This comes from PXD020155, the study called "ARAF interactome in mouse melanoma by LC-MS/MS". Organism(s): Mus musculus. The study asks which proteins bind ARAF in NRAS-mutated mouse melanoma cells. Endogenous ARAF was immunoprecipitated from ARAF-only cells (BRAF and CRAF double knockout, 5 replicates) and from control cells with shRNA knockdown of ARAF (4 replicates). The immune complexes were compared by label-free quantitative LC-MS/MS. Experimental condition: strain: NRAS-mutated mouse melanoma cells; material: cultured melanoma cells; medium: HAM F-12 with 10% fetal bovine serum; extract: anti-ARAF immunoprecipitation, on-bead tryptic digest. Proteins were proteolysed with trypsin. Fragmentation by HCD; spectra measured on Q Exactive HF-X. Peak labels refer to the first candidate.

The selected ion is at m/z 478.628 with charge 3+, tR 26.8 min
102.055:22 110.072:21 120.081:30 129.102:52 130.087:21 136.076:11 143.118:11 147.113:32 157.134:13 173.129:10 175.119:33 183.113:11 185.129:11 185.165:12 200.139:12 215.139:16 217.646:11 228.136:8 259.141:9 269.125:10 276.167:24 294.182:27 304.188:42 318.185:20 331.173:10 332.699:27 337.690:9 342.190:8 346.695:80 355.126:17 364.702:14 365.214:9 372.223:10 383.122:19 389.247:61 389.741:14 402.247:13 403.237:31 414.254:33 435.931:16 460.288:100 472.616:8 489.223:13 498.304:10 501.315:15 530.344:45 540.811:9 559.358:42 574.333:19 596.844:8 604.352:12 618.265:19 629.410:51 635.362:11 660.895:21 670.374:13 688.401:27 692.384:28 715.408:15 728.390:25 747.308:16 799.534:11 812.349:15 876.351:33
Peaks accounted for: 147.113 = y1 +K; 530.344 = y4 +NLR; 629.410 = y5 +V; 604.352 = y10++; 660.895 = y11++ +I; 498.304 = b4; 635.362 = b5 +H; 318.185 = b5++; 692.384 = b6 +G; 346.695 = b6++; 403.237 = b7++ +L; 129.102 = y1-H2O; 130.087 = y1-NH3; 200.139 = y3-NH3++; 337.690 = b6-H2O++; 110.072 = H immonium
Best candidate: IIRDHGLVNLRK 0.99
Mods: none
Calculated monoisotopic mass: 1432.8627 Da
Explained intensity: 32%
Bond coverage: 8 of 11
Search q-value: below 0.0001
Precursor neutral mass: 1432.862 Da
Stretches of unproven order: R3-D4, N9-R11